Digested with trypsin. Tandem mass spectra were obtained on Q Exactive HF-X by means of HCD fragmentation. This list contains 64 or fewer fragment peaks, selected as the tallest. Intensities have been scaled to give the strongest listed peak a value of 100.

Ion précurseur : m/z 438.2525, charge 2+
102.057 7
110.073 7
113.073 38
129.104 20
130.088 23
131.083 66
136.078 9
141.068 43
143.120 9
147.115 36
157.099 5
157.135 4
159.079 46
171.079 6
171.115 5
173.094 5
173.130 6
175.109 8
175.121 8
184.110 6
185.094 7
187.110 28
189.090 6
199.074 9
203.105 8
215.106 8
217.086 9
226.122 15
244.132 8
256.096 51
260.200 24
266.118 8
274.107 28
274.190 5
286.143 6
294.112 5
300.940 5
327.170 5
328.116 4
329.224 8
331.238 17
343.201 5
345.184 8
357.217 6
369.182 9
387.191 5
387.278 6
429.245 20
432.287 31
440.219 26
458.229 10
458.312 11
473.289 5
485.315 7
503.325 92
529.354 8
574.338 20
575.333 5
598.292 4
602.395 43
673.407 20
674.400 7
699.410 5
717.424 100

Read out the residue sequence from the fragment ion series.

Taking the precursor at m/z 438.2525 with its charge of 2+, we get a neutral mass of 874.490 Da.

The y ions, taken from the C-terminus, build up from water plus a proton (19.018):
y1 147.115: +128.097 = K
y2 260.200: +113.085 = L/I
y3 331.238: +71.038 = A
y4 432.287: +101.049 = T
y5 503.325: +71.038 = A
y6 602.395: +99.070 = V
y7 717.424: +115.029 = D
Interval from the last y ion to the full peptide (MH+): 158.07 = a mass that would fit A + S, or G + T

b ladder (N-terminus first), start = proton (1.007):
b2 159.079: +158.072 = a mass that would fit A + S, or G + T
b3 274.107: +115.028 = D

Sequence with mass gaps: [158.072]DVATALK. Mass does not tell L from I, so L stands for either.

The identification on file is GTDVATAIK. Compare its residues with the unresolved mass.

158.072 Da is GT, whose residues add up to 158.069.
Peptide mass: 874.476 Da (calculated).

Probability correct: 0.99
Annotated peaks: 129.104: y(1)-H2O; 130.088: y(1)-NH3; 131.083: a(2); 141.068: b(2)-H2O; 143.120: int VA-CO; 147.115: y(1); 159.079: b(2); 171.115: int VA; 173.094: int AT; 187.110: int DV-CO; 189.090: int TD-CO; 199.074: int TD-H2O; 215.106: int DV; 217.086: int TD; 226.122: int ATA-H2O; 244.132: int ATA; 256.096: b(3)-H2O; 260.200: y(2); 274.107: b(3); 286.143: int DVA; 331.238: y(3); 343.201: int VATA; 357.217: int ATAI; 387.191: int TDVA; 429.245: precursor-H2O(2+); 432.287: y(4); 485.315: y(5)-H2O; 503.325: y(5); 598.292: b(7)-H2O; 602.395: y(6); 699.410: y(7)-H2O; 717.424: y(7)